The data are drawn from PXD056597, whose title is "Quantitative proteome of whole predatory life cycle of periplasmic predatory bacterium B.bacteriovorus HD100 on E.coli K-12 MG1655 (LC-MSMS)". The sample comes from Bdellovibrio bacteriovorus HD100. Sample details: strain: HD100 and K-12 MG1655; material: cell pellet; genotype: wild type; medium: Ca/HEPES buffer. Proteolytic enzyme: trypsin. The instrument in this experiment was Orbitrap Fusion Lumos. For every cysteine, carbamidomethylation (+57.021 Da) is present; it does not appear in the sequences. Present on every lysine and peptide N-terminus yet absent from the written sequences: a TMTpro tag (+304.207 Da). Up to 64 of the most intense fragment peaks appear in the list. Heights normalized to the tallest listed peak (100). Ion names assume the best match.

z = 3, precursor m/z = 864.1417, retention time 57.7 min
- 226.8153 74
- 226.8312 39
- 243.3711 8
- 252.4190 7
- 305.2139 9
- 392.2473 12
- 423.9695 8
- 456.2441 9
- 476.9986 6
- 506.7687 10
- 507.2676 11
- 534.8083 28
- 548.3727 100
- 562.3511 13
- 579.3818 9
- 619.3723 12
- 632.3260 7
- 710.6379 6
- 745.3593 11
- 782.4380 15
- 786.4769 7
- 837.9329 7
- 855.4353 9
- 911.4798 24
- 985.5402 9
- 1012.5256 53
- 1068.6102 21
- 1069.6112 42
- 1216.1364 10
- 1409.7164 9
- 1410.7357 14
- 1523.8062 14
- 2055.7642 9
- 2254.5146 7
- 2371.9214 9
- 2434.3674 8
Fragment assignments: whole tag 305.2139; b1 392.2473; y7++ 534.8083; y2 548.3727; b3 562.3511; b4 619.3723; b5 782.4380; y4 786.4769; b6 911.4798; b7 1012.5256; y7 1068.6102; b12 1409.7164
Proposed sequence: SGIGYETPTAGAIPNATHPK
Match confidence: 99%
Mods: only the fixed ones
Molecular formula: C103[13C]14H186N26[15N]4O35
Calculated monoisotopic mass: 2589.4048 Da
Explained intensity: 47%
Bond coverage: 10 of 19
Source protein: Fibronectin type-III domain-containing protein (Bd3027, Q6MIW8)
Residues: 582-601
Order not fixed by the main ion series: G2-I3, P8-A12, P14-A16, T17-H18, P19-K20